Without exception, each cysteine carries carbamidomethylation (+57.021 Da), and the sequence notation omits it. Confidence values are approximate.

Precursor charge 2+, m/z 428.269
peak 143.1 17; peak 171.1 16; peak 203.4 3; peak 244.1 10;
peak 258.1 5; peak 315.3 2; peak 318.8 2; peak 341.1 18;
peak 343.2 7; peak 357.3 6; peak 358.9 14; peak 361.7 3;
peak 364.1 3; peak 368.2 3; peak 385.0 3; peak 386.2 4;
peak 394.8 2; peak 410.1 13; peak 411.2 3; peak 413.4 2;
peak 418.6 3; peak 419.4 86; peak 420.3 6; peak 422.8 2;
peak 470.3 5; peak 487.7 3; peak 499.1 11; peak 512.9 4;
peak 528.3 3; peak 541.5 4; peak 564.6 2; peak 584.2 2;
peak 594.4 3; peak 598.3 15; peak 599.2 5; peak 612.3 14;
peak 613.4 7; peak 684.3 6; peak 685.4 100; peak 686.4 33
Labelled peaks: y(2) +PK = 244.1, y(3) +L = 357.3, y(4) +L = 470.3, y(6) +GA = 598.3, y(7) +S = 685.4, y(7)++ = 343.2, b(2) +GI = 171.1, b(3) +S = 258.1, b(4) +G = 315.3, b(5) +A = 386.2, b(7) +LL = 612.3, b(5)-H2O = 368.2, b(7)-H2O = 594.4, a(2) = 143.1, precursor-H2O++ = 419.4, y(6) M+1 = 599.2, b(7) M+1 = 613.4, y(7) M+1 = 686.4
Candidate: GISGALLPK
Confidence in the match: firm
Mods: none | Molecular formula: C39H70N10O11 | Calculated monoisotopic mass: 854.5226 Da | Bonds covered: 6 of 8 | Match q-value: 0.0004 | From protein: Rhodanese domain-containing protein (KP509_04G103300, A0A8T2V3K7) | Protein positions: 344-352

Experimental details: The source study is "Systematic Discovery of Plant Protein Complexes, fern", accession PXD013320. The origin of the sample is Ceratopteris richardii. Sample conditions: run type: fraction series; material: frond extract; extract: native extract, size exclusion chromatography. Protease: trypsin. The mass spectrometer was Orbitrap Fusion. The fragment scans are low resolution (about ±0.5 m/z).